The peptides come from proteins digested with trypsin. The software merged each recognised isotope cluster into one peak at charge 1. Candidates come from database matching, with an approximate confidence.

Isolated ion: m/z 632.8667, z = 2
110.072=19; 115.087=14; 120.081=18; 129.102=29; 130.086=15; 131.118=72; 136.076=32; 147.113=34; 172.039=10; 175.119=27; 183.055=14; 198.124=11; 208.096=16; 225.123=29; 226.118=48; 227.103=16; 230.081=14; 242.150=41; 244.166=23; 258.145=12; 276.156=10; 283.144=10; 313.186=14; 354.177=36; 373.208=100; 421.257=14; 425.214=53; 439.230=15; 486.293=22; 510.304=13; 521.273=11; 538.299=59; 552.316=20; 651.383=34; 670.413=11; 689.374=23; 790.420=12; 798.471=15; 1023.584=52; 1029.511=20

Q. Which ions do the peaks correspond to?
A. 147.113 is y1 +K | 276.156 is y2 +E | 373.208 is y3 +P | 486.293 is y4 +I | 670.413 is y6 +AI | 798.471 is y7 +Q | 1023.584 is y9 +PQ | 242.150 is b2 +LQ | 129.102 is y1-18 | 130.086 is y1-17 | 258.145 is y2-18 | 225.123 is b2-17 | 313.186 is int(QAI) | 354.177 is int(QPQ) | 425.214 is int(PQQA) | 538.299 is int(PQQAI) | 651.383 is int(PQQAII)

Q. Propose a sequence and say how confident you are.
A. LQPQQAIIPEK
Match confidence: confident

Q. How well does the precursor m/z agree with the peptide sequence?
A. m/z calculated: 632.8666. Resulting error: +0.1 ppm.

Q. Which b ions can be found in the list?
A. b2.